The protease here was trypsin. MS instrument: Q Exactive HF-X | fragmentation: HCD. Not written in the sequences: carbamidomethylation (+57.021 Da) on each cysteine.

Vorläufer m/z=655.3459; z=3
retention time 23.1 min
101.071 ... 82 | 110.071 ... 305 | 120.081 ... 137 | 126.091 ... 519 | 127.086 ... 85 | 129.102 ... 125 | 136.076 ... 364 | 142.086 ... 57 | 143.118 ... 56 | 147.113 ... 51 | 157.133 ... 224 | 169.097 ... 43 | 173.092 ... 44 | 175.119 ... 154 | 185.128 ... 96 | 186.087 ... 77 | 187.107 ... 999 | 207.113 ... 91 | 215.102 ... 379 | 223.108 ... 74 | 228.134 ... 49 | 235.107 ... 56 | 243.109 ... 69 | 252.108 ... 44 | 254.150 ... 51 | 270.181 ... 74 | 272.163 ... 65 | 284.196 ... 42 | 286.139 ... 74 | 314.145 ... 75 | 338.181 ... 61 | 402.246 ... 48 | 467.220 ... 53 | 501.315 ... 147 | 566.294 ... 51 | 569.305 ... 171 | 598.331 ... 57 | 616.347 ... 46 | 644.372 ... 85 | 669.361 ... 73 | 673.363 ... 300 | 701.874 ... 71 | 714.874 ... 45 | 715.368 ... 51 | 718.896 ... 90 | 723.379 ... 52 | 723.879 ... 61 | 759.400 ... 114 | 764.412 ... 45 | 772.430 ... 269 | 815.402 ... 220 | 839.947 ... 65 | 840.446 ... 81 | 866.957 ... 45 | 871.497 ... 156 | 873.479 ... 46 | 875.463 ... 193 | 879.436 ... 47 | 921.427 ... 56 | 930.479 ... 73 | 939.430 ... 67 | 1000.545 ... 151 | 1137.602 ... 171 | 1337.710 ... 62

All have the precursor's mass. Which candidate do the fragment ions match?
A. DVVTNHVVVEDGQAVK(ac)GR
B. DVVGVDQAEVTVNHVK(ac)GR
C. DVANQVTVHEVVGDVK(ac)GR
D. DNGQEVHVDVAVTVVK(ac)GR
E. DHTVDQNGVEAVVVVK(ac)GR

The answer is C. b and y ions with a match: 6 for A, 6 for B, 18 for C, 4 for D and 4 for E.

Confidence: very strong
Ion assignments: y1 at 175.119 | y3 at 402.246 | y4 at 501.315 | y5 at 616.347 | y6 at 673.363 | y7 at 772.430 | y8 at 871.497 | y9 at 1000.545 | y10 at 1137.602 | y10++ at 569.305 | y12 at 1337.710 | y12++ at 669.361 | y13++ at 718.896 | y15++ at 839.947 | y16++ at 875.463 | b2 at 215.102 | b3 at 286.139 | b16++ at 866.957 | y5-H2O at 598.331 | a2 at 187.107 | internal AN at 186.087 | internal QV at 228.134 | internal NQ at 243.109 | internal VK(ac) at 270.181 | internal ANQ at 314.145 | internal TVH at 338.181 | imm(Q) at 101.071 | imm(H) at 110.071 | imm(K(ac)-NH3) at 126.091 | imm(K(ac)) at 143.118 | y15++ isotope at 840.446